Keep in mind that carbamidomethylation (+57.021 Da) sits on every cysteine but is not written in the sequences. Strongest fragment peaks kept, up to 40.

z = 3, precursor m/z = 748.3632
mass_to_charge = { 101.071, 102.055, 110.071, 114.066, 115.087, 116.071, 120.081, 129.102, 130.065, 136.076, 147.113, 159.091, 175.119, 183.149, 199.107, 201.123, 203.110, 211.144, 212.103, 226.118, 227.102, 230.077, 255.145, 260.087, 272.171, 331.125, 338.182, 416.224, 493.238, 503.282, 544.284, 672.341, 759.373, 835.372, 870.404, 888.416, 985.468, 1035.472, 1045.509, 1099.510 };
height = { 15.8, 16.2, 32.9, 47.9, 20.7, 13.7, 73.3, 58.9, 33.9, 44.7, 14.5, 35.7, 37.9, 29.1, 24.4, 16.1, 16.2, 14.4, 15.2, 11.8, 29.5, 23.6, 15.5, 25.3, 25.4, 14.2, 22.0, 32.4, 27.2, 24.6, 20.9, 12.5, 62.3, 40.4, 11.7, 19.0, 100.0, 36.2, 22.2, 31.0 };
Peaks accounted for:
  175.12 y1 +R
  272.17 y2 +P
  416.22 y4 +GS
  544.28 y5 +Q
  672.34 y6 +Q
  759.37 y7 +S
  888.42 y8 +E
  985.47 y9 +P
  493.24 y9++
  1099.51 y10 +N
  835.37 b7
  1045.51 b9 +PL
  255.15 y2-NH3
  870.40 y8-H2O
  183.15 int(PL-CO)
  199.11 int(PE-CO)
  211.14 int(PL)
  212.10 int(NP)
  227.10 int(PE)
  101.07 immonium Q
  102.06 immonium E
  136.08 immonium Y
  159.09 immonium W
Best candidate: KYEGNWGPLVNPESQQGSPR
Certainty: 99%
Formula: C98H147N29O32
Precursor error: -4.0 ppm
Cleavages seen: 11 of 19
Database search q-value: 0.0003
Observed mass: 2242.068 Da
Termini: one end was not made by the enzyme
Order not shown by the fragments: K1-G7, P8-L9, G17-S18

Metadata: Proteins were subjected to digestion with trypsin.